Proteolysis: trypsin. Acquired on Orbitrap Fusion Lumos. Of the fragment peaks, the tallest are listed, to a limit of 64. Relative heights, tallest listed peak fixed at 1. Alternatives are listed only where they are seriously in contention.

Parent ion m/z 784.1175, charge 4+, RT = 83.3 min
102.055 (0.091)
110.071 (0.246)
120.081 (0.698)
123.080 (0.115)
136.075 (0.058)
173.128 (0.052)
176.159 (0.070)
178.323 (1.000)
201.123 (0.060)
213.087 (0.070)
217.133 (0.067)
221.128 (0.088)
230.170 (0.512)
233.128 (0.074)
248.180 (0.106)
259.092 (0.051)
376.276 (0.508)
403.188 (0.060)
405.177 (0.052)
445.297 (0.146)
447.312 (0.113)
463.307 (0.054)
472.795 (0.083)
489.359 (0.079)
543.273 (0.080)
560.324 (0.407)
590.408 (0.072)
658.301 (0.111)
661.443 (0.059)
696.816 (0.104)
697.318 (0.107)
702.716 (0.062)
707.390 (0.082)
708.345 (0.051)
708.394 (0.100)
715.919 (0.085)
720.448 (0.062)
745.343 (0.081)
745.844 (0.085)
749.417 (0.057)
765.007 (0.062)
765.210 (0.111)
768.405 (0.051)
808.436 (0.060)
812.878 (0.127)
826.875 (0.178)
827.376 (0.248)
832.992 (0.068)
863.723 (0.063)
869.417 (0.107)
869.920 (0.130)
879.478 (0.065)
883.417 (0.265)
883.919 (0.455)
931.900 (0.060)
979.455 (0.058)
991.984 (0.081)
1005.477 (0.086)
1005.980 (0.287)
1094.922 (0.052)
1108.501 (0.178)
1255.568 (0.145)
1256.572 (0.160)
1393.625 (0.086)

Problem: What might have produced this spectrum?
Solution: [+229.1629]-AYEDAAEEFHPYIPFFATFDS[+79.9663]K[+229.1629]
Estimated confidence: 99%
Not ruled out: -

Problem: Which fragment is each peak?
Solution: immonium E = 102.055; immonium H = 110.071; immonium F = 120.081; immonium Y = 136.075; tag ion = 230.170; y1+ = 376.276; y4++ = 403.188; y2-H3PO4+ = 445.297; y2+ = 543.273; y3-H3PO4+ = 560.324; y3+ = 658.301; b10++ = 696.816; b10++ isotope = 697.318; y4-H3PO4+ = 707.390; b4+ = 708.345; b11++ = 745.343; b11++ isotope = 745.844; y5-H3PO4+ = 808.436; b12++ = 826.875; b12++ isotope = 827.376; y6-H3PO4+ = 879.478; b13++ = 883.417; b13++ isotope = 883.919; b7+ = 979.455; b15++ = 1005.477; b8+ = 1108.501; b9+ = 1255.568; b9+ isotope = 1256.572

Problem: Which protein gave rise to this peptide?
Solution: Calsequestrin-1 (Casq1, O09165), residues 196 to 217.